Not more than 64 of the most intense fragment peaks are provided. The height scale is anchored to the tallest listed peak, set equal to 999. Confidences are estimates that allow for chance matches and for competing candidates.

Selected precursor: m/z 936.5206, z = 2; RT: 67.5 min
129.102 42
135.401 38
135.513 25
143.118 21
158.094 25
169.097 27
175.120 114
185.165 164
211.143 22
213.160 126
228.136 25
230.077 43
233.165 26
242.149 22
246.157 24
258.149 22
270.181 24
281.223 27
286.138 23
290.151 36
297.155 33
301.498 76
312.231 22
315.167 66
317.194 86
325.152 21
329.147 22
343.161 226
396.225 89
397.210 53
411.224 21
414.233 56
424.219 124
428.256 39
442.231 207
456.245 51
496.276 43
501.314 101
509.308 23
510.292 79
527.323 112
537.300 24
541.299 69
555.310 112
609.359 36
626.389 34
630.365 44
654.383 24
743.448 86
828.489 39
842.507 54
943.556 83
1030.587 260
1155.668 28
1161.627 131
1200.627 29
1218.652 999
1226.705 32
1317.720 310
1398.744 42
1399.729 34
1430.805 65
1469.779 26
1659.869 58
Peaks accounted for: {"1218.652": "y12", "1317.720": "y13", "1030.587": "y10", "343.161": "LGGD internal", "442.231": "b5", "185.165": "a2", "1161.627": "y11", "213.160": "b2", "424.219": "b5-H2O", "175.120": "y1", "555.310": "b6", "501.314": "y5", "317.194": "y3", "743.448": "y7", "943.556": "y9", "1430.805": "y14", "1659.869": "y17", "414.233": "a5", "842.507": "y8", "630.365": "y6", "230.077": "GGD internal", "626.389": "a7", "1200.627": "y12-H2O", "228.136": "LGG internal", "158.094": "y1-NH3", "654.383": "b7", "246.157": "y2", "270.181": "b3", "537.300": "b6-H2O", "286.138": "GDL internal"}
Suggested sequence: VLGGDLVGMSTVLEAIAAR (prob. 99%)
Modifications: none | Formula: C81H142N22O26S | Precursor error: +4.3 ppm | Explained intensity: 73% | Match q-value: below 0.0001 | Protein's organism: Streptomyces peucetius | Measured neutral mass: 1871.027 Da | Residues whose order the peaks leave open: V1-L2, G4-D5, A15-I16

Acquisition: The sample originates from Streptomyces peucetius subsp. caesius. The digesting enzyme was trypsin. Fragmentation was carried out by HCD, with Q Exactive HF as the instrument.